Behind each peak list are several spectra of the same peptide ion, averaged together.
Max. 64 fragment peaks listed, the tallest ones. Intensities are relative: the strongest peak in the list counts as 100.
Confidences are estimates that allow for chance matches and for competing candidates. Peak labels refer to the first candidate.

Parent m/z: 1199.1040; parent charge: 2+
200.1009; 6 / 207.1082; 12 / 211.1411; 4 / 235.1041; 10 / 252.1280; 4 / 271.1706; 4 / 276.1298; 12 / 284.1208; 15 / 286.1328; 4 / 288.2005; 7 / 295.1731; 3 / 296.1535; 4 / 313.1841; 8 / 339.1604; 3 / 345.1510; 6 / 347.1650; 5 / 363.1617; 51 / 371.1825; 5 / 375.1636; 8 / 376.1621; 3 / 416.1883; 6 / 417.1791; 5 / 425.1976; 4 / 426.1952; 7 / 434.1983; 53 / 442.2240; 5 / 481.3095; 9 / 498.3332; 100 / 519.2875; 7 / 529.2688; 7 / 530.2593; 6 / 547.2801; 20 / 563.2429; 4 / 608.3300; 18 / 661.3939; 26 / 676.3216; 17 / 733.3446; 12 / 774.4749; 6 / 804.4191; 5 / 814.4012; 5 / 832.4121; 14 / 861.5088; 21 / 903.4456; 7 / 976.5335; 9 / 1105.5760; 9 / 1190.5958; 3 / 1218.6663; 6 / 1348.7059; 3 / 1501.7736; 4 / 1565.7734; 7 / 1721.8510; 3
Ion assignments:
y2 +LR	288.20
y4 +PL	498.33
y5 +Y	661.39
y6 +L	774.47
y7 +S	861.51
y8 +D	976.53
y9 +E	1105.58
y10 +L	1218.67
y13 +AM[+15.9949]E	1565.77
y15 +GV	1721.85
b2 +SF	235.10
b3 +Q	363.16
b4 +A	434.20
b5 +L	547.28
b6 +E	676.32
b7 +G	733.34
b8 +V	832.41
b9 +A	903.45
y2-NH3	271.17
y4-NH3	481.31
y13-CH4SO	1501.77
b3-H2O	345.15
b4-H2O	416.19
b5-H2O	529.27
b5-NH3	530.26
b8-H2O	814.40
a2	207.11
a5	519.29
a8	804.42
QA internal	200.10
PL internal	211.14
FQ internal	276.13
EGV internal	286.13
QAL internal	313.18
FQA internal	347.17
ALEG internal	371.18
GVAM[+15.9949] internal	375.16
QALE internal	442.22
GVAM[+15.9949] internal 13C	376.16
Suggested sequence: SFQALEGVAM[+15.9949]ELEDSLYPLLR - almost certain
Modifications: oxidation on M10
Intensity explained: 88%
Taxon: Zea mays

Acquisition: The sample was obtained from Zea mays. The fragmentation method was CID.